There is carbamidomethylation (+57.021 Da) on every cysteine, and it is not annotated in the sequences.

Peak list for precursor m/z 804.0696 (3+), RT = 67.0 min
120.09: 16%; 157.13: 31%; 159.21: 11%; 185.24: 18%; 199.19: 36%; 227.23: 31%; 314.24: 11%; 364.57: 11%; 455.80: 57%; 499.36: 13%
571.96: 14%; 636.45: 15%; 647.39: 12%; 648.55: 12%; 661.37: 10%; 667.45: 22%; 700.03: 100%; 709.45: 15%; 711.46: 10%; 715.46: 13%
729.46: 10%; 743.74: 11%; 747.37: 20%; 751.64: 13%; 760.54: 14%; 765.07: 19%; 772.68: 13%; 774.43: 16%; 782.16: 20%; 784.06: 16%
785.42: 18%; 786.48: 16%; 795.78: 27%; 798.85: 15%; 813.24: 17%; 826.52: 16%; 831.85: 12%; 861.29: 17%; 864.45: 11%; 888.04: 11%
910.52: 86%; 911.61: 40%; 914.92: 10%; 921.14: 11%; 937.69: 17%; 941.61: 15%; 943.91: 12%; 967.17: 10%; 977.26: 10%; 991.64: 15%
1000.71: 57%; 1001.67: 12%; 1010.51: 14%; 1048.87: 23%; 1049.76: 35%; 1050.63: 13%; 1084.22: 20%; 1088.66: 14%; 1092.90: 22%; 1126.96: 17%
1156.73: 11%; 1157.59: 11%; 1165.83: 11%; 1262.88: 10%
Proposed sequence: LISPPESSLQSN[+0.9840]FVPSHEEVGR - 0.45 / LISPPESSLQ[+0.9840]SNFVPSHEEVGR - 0.05
Measured neutral mass: 2409.187 Da
Fragment matches, assuming the first:
y(7)	813.24
y(8)	910.52
y(8)^2	455.80
y(10)	1156.73
y(11)^2	636.45
y(18)^2	1000.71
y(19)^3	700.03
y(20)^2	1092.90
b(2)	227.23
b(3)	314.24
y(1)-H2O	157.13
y(6)-NH3	709.45
b(18)-H2O^2	967.17
a(2)	199.19
y(9)-H2O or y(18)-H2O^2	991.64
imm. F	120.09

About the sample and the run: Species sampled: Toxoplasma gondii. The proteins had been digested by trypsin. Tandem mass spectra were obtained on Orbitrap Eclipse. MS2 resolution: low (0.5 m/z tolerance).